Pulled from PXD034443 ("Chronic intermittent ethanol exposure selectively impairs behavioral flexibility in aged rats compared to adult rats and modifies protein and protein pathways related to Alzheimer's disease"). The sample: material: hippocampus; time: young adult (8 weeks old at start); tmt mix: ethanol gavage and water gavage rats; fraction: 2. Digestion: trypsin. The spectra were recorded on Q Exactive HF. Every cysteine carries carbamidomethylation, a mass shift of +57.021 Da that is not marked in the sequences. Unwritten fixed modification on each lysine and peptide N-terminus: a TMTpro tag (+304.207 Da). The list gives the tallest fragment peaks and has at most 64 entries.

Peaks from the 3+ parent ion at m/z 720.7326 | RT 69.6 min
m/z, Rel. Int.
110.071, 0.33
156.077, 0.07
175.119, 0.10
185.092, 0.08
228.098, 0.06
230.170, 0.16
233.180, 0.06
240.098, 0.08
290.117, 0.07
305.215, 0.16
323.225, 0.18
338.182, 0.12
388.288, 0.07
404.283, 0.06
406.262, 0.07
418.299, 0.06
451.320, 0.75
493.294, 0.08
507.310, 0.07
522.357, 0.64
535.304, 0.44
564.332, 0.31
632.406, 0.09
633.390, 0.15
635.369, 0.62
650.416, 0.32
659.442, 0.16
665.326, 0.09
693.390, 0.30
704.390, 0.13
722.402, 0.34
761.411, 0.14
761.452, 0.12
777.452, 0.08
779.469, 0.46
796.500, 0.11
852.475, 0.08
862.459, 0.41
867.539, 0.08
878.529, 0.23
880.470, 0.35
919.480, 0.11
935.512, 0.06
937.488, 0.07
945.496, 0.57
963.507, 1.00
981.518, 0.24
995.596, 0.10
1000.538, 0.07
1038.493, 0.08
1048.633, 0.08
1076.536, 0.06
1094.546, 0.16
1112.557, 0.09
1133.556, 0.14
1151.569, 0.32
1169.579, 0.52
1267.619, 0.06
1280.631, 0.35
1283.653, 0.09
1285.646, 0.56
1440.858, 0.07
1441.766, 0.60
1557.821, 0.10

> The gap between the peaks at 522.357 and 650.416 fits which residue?
Spacing 128.059 -> glutamine (Q), residue mass 128.059.

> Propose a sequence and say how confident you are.
STAASGTTMGLVEQAK
Estimated probability: 99%

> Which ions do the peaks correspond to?
963.507: b8-H2O, 451.320: y1, 522.357: y2, 635.369: b4, 1169.579: b10, 862.459: b7-H2O, 880.470: b7, 722.402: b5, 1151.569: b10-H2O, 650.416: y3, 564.332: b3, 981.518: b8, 878.529: y5, 1094.546: b9-H2O, 305.215: tag ion, 633.390: y3-NH3, 761.411: b6-H2O, 704.390: b5-H2O, 761.452: y4-H2O, 1112.557: b9, 632.406: y3-H2O, 852.475: a7, 1048.633: y7, 493.294: b2, 290.117: internal TMG

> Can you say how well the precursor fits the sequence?
The deviation from the calculated m/z of 720.7324 is +0.3 ppm.

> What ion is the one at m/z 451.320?
mz=451.320; ion=y1; description=the last residue (K), charge 1+

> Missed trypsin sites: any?
No, none.

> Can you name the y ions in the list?
y1, y2, y3, y5 and y7.